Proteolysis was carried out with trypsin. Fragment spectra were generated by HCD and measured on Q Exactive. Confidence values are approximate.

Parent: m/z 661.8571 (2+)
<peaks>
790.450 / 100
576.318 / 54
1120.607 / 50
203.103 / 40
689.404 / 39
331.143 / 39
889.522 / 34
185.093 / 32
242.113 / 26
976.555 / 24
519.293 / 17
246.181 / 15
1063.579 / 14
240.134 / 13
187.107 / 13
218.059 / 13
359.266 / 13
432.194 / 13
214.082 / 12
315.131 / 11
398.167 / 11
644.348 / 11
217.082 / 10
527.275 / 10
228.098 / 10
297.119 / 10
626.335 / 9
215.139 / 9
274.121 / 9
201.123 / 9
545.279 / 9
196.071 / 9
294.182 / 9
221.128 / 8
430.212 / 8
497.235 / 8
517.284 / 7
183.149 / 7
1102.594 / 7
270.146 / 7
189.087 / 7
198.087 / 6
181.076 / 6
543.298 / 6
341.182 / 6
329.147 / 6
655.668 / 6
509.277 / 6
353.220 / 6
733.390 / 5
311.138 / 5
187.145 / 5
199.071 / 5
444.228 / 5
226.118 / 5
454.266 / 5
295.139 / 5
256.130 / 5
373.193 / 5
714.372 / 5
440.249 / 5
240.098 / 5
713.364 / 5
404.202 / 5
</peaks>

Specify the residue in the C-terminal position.
K, that is, lysine.

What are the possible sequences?
* TTGSSVTLGC(cam)LVK - very high, 99%

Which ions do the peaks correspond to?
246.181 y2, 359.266 y3, 519.293 y4, 576.318 y5, 689.404 y6, 790.450 y7, 889.522 y8, 976.555 y9, 1063.579 y10, 1120.607 y11, 203.103 b2, 1102.594 y11-H2O, 185.093 b2-H2O, 242.113 b3-H2O, 329.147 b4-H2O, 187.107 internal SV, 187.145 internal TL-CO, 201.123 internal VT, 215.139 internal TL, 218.059 internal GC(cam), 274.121 internal C(cam)L, 331.143 internal LGC(cam), 373.193 internal C(cam)LV, 430.212 internal GC(cam)LV, 432.194 internal TLGC(cam), 444.228 internal LGC(cam)L